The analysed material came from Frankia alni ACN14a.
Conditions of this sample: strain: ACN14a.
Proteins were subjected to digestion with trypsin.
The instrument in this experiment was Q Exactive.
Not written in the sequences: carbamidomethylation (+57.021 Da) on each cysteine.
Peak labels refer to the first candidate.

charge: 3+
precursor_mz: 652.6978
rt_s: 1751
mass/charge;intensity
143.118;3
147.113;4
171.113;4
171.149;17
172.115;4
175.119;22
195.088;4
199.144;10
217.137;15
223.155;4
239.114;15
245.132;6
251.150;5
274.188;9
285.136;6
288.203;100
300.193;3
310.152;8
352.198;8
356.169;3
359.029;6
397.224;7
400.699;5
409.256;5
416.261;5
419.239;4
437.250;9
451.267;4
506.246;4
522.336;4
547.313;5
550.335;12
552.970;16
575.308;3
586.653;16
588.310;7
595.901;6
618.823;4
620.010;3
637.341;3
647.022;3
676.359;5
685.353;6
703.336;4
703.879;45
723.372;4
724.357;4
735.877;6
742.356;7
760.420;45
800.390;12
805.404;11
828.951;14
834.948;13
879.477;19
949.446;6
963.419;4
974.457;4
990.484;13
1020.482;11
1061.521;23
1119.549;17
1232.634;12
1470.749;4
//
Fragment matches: 175.119 [y1 +R], 288.203 [y2 +L], 637.341 [y5 +HPD], 397.224 [y6++ +R], 575.308 [y10++], 618.823 [y11++ +S], 703.879 [y13++ +VA], 760.420 [y14++ +L], 828.951 [y15++ +H], 552.970 [y15+++], 879.477 [y16++ +T], 586.653 [y16+++], 199.144 [b2 +VV], 300.193 [b3 +T], 437.250 [b4 +H], 550.335 [b5 +L], 834.948 [b16++], 419.239 [b4-H2O], 171.149 [a2], 409.256 [a4], 522.336 [a5], 647.022 [precursor-NH3+++], 143.118 [int. VA-CO], 171.113 [int. VA], 223.155 [int. HL-CO], 239.114 [int. TH], 251.150 [int. HL], 352.198 [int. THL], 451.267 [int. VTHL], 506.246 [int. DRHP]
Proposed sequence: VVTHLVASGALDRHPDLR
Confidence: 99%
PTMs: none | Molecular formula: C85H142N28O25 | Calculated monoisotopic mass: 1955.0701 Da | Error: +0.8 ppm | Bond coverage: 10 of 17 | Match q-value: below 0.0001 | Source protein: Amidohydrolase-related domain-containing protein (FRAAL2634, Q0RMH1) | Residues: 220-237 | Protein's organism: Frankia alni | Neutral mass: 1955.072 Da
Likely co-fragmented peptide: FHAVGTEPAASSPDGDGALR (3+), giving 285.136 [b2], 356.169 [b3], 416.261 [y4], 588.310 [y6], 703.336 [y7], 742.356 [b7], 800.390 [y8], 974.457 [y10]